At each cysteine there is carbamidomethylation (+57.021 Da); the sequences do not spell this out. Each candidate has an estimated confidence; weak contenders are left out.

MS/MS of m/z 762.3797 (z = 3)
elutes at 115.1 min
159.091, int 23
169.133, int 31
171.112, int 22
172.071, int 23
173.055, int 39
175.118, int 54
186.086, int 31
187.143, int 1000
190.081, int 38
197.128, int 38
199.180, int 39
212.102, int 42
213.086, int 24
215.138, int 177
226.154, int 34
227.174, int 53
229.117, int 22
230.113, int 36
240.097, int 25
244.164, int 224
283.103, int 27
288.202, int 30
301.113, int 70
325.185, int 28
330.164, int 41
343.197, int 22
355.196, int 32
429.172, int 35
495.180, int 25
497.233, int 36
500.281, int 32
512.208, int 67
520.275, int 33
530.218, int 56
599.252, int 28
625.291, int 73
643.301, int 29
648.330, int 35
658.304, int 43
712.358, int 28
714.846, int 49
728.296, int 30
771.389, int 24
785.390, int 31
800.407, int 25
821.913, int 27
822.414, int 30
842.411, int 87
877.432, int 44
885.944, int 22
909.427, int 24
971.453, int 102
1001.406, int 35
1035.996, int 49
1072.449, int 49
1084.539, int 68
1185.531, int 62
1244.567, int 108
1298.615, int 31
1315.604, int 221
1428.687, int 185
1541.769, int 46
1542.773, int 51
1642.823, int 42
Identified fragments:
| m/z | ion |
|---|---|
| 173.055 | int(DG) |
| 186.086 | int(GQ) |
| 187.143 | a2 |
| 197.128 | b2-H2O |
| 199.180 | int(II-CO) |
| 212.102 | int(QT-H2O) |
| 215.138 | b2 |
| 226.154 | y2-H2O |
| 227.174 | int(II) |
| 229.117 | int(ID) |
| 230.113 | int(QT) |
| 244.164 | y2 |
| 301.113 | int(DGQ) |
| 325.185 | int(QTI-H2O) |
| 330.164 | b3 |
| 343.197 | int(QTI) |
| 355.196 | y3-H2O |
| 429.172 | int(DGQQ) |
| 497.233 | b5-H2O |
| 520.275 | y4 |
| 625.291 | b6-H2O |
| 643.301 | b6 |
| 648.330 | y5 |
| 658.304 | y11++ |
| 714.846 | y12++ |
| 771.389 | y13++ |
| 785.390 | y6 |
| 821.913 | y14++ |
| 822.414 | y14++ iso1 |
| 842.411 | y7 |
| 877.432 | y15-NH3++ |
| 885.944 | y15++ |
| 971.453 | y8 |
| 1035.996 | y18++ |
| 1084.539 | y9 |
| 1244.567 | y10 |
| 1315.604 | y11 |
| 1428.687 | y12 |
| 1541.769 | y13 |
| 1542.773 | y13 iso1 |
| 1642.823 | y14 |
Putative IDs: {"TIDGQQTIIACIEGHQFEPK": 0.99}
Modifications: only the fixed ones | Monoisotopic mass: 2284.1158 Da | Precursor error: +0.7 ppm | Explained intensity: 81% | Cleavages seen: 15 of 19 | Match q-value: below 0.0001 | Taxon: Sparus aurata | Order not fixed by the main ion series: T1-I2, G4-Q5, F17-E18, P19-K20

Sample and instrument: Taxon: Sparus aurata. Conditions of this sample: material: skin mucus; treatment: hypoxia. Digestion enzyme: trypsin. Note that the instrument was Q Exactive.